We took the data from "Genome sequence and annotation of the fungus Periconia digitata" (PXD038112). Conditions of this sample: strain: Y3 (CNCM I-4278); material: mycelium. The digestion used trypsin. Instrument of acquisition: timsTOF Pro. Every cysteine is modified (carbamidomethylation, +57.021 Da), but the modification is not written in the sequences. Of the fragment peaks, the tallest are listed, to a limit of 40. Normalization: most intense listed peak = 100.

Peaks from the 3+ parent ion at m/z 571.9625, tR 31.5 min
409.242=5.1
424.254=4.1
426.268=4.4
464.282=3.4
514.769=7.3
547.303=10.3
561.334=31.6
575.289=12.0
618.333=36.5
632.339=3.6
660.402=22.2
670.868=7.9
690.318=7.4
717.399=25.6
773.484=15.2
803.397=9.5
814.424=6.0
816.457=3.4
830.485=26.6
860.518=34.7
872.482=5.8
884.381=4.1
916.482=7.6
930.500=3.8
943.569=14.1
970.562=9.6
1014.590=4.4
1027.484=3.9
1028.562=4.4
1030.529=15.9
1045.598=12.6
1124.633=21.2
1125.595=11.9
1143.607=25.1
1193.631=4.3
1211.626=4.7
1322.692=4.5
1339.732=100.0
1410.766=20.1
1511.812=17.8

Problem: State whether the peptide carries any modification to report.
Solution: No modifications to list.

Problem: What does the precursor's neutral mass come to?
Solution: Evaluating 3 × (m/z − 1.00728) gives 1712.866 Da.

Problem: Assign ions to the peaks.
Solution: 575.289 -> y5, 690.318 -> y6, 803.397 -> y7, 916.482 -> y8, 1030.529 -> y9, 1143.607 -> y10, 1339.732 -> y12, 1410.766 -> y13, 1511.812 -> y14, 1125.595 -> y10-18, 1322.692 -> y12-17, 424.254 -> int. PVIN

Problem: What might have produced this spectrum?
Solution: SDTAPVINLLDHGYAK (confident, 99%)

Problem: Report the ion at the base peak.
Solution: The peak at m/z 1339.732 comes from y12, that is, the last 12 residues (PVINLLDHGYAK), charge 1+.

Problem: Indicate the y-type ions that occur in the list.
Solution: y5, y6, y7, y8, y9, y10, y12, y13 and y14.